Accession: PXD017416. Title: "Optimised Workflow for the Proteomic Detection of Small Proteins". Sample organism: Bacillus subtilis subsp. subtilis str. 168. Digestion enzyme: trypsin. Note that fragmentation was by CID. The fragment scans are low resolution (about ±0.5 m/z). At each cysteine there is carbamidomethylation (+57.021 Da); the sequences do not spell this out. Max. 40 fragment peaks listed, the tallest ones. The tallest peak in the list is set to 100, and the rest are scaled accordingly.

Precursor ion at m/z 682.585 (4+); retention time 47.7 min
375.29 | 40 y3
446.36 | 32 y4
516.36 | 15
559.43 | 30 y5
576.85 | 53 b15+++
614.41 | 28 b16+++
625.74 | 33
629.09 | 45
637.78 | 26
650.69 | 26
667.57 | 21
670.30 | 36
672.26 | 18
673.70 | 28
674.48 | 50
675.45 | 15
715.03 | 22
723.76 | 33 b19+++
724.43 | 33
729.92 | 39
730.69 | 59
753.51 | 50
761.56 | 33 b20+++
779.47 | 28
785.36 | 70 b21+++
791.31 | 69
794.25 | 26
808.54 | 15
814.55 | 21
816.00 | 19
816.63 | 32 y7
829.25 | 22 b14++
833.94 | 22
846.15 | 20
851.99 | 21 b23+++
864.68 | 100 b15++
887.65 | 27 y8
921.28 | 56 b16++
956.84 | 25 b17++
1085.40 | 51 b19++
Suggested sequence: MVMKKESFSPSEM[+15.9949]QAIAQELASLR
Estimated probability: 0.50
Competing matches: MVM[+15.9949]KKESFSPSEMQAIAQELASLR - 0.20; M[+15.9949]VMKKESFSPSEMQAIAQELASLR - 0.20
The fragments leave the site open.